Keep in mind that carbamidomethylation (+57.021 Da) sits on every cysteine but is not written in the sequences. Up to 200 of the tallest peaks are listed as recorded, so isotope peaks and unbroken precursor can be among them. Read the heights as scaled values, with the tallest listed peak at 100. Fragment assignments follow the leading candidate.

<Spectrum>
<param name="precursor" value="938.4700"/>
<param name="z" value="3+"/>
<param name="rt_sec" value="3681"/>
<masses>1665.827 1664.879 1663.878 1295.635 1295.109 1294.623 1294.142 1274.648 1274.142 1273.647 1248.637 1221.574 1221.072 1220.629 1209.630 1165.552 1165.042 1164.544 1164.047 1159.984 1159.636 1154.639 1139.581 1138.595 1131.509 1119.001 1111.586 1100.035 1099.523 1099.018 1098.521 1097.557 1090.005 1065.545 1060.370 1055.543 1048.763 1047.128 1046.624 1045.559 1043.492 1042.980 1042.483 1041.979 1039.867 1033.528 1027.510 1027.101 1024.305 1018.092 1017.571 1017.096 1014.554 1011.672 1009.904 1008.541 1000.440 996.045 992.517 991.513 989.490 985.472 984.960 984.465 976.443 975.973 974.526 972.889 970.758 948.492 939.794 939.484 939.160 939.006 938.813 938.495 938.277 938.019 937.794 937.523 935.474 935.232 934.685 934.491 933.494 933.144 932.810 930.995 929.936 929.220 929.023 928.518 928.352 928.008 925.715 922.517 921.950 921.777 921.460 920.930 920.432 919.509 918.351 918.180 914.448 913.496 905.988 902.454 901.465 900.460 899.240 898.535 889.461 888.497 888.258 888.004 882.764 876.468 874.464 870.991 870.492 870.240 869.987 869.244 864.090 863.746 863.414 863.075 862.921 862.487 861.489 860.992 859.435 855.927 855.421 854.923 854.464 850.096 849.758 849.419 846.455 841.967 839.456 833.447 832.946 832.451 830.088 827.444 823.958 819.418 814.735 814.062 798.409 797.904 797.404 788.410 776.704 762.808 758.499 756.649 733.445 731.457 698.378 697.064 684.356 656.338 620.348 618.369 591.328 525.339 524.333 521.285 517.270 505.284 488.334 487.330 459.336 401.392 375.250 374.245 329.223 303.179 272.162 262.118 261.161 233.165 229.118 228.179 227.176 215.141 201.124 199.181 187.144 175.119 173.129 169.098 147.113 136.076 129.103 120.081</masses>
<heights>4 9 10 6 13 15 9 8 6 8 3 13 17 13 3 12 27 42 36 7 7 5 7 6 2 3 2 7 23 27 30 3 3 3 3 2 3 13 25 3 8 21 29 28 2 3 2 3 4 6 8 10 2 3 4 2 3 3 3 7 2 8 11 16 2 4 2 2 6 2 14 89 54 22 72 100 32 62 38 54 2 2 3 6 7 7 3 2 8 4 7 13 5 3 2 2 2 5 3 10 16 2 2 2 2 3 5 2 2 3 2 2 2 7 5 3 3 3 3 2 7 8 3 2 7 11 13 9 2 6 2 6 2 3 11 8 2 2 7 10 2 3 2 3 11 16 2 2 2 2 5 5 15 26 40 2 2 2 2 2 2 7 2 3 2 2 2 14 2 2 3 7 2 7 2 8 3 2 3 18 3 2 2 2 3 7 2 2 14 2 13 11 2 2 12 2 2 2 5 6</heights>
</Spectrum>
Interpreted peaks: 175.119 y1+ | 524.333 y4+ | 684.356 y11++ | 797.404 y13++ | 854.923 y14++ | 920.432 y15++ | 984.465 y16++ | 1041.979 y17++ | 1098.521 y18++ | 1164.047 y19++ | 814.062 y20+++ | 1294.142 y21++ | 227.176 b2+ | 374.245 b3+ | 487.330 b4+ | 618.369 b5+ | 731.457 b6+ | 974.526 b8+ | 1220.629 b10+ | 788.410 y13-H2O++ | 1090.005 y18-NH3++ | 914.448 b15-H2O++ | 199.181 a2+ | 459.336 a4+ | 932.810 precursor-NH3+++ | 505.284 int. LFIM | 120.081 immonium F | 228.179 b2+ iso1 | 375.250 b3+ iso1 | 488.334 b4+ iso1 | 525.339 y4+ iso1 | 797.904 y13++ iso1 | 798.409 y13++ iso2 | 855.421 y14++ iso1 | 855.927 y14++ iso2 | 920.930 y15++ iso1 | 933.144 precursor-NH3+++ iso1 | 984.960 y16++ iso1 | 1042.483 y17++ iso1 | 1042.980 y17++ iso2 | 1099.018 y18++ iso1 | 1099.523 y18++ iso2 | 1164.544 y19++ iso1 | 1165.042 y19++ iso2 | 1165.552 y19++ iso3
What it could be:
1) LLFIMLDQMDPEQDREISDHVLR (strong, 90%)
Modified residues: none
Matched intensity: 32%
Source protein: DNA replication licensing factor MCM3 (MCM3, P25205)
Location: 481-503

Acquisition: Origin (species): Homo sapiens. Peptide fragmentation: HCD.